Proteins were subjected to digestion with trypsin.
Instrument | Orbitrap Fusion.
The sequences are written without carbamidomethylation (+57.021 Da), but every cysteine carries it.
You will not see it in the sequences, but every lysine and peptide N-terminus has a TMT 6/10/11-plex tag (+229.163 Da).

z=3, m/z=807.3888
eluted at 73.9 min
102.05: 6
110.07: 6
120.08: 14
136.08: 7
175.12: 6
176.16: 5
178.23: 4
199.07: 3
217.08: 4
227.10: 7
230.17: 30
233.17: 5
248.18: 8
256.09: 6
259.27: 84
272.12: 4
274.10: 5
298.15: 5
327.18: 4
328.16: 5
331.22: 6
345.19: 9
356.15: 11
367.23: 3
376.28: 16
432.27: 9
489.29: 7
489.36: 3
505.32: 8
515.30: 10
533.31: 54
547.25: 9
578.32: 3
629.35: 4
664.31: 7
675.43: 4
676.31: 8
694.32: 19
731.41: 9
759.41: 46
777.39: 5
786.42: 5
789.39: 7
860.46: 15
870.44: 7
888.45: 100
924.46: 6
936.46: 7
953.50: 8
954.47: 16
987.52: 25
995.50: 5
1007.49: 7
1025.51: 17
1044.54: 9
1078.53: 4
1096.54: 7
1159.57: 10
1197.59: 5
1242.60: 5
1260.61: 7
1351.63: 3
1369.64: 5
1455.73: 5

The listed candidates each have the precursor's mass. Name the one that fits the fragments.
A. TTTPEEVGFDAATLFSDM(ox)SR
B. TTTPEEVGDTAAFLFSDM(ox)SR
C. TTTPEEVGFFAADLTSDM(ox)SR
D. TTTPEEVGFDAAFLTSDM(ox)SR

Choice B, TTTPEEVGDTAAFLFSDM(ox)SR. b and y ions matched in the spectrum: 8 for A, 10 for B, 8 for C and 8 for D.

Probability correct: 99%
Annotation: imm. E at 102.05 | imm. F at 120.08 | y1 at 175.12 | internal DT-18 at 199.07 | internal DT at 217.08 | internal PE at 227.10 | intact tag at 230.17 | internal GDT-18 at 256.09 | internal VGD at 272.12 | internal GDT at 274.10 | b1 at 331.22 | y3-64 at 345.19 | internal PEE at 356.15 | b2 at 432.27 | a3 at 505.32 | b3-18 at 515.30 | b3 at 533.31 | y5-64 at 547.25 | y6-64 at 694.32 | a5 at 731.41 | b5 at 759.41 | a6 at 860.46 | b6-18 at 870.44 | b6 at 888.45 | y8-64 at 954.47 | b7 at 987.52 | y9-64 at 1025.51 | b8 at 1044.54 | y10-64 at 1096.54 | b9 at 1159.57 | y11-64 at 1197.59 | b10-18 at 1242.60 | b10 at 1260.61 | y13-64 at 1369.64